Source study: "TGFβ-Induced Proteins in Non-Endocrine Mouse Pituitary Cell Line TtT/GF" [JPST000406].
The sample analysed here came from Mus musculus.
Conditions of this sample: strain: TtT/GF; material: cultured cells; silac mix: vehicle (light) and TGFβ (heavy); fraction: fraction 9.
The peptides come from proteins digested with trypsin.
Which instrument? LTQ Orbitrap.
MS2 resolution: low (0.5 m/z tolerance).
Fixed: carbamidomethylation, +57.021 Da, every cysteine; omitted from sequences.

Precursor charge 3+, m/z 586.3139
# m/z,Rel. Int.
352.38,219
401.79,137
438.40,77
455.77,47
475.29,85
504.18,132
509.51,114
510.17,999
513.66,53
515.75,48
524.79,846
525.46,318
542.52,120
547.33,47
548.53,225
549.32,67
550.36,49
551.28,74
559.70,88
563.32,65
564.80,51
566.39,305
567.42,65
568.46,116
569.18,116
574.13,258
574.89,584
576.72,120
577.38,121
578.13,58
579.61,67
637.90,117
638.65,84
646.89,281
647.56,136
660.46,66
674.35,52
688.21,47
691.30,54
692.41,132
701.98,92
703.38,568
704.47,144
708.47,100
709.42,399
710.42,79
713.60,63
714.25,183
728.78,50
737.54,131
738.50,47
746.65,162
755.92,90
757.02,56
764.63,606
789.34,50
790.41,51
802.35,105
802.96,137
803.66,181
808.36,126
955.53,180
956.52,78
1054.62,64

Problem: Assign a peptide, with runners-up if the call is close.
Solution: NDTK[Label:13C(6)]EDVFVHQTAIK[Label:13C(6)] [99%]

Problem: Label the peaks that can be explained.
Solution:
  352.38 y6^2
  401.79 y7^2
  438.40 y4
  475.29 y8^2
  510.17 y13^3
  524.79 y9^2
  548.53 y14^3 or y5-18
  566.39 y5
  567.42 y5+i
  577.38 b5-17
  646.89 y11^2
  660.46 b11^2
  691.30 b6-18
  692.41 b6-17
  701.98 b12-18^2
  703.38 y6
  704.47 y6+i
  709.42 b6
  710.42 b6+i
  714.25 y12^2
  737.54 b13-18^2
  746.65 b13^2
  764.63 y13^2
  790.41 b7-18
  802.35 y7
  802.96 b14^2
  808.36 b7
  955.53 b8
  956.52 b8+i
  1054.62 b9

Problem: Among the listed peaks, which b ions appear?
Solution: b6, b7, b8, b9, b11, b13 and b14.

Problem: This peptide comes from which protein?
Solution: Y-box-binding protein 1 (Ybx1, P62960), residues 76 to 90 (other genes whose proteins hold it: 3).

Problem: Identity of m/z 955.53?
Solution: The annotation at m/z 955.53 is b8, which stands for the first 8 residues (NDTKEDVF), charge 1+.

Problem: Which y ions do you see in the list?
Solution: y4, y5, y6, y7, y8, y9, y11, y12 and y13.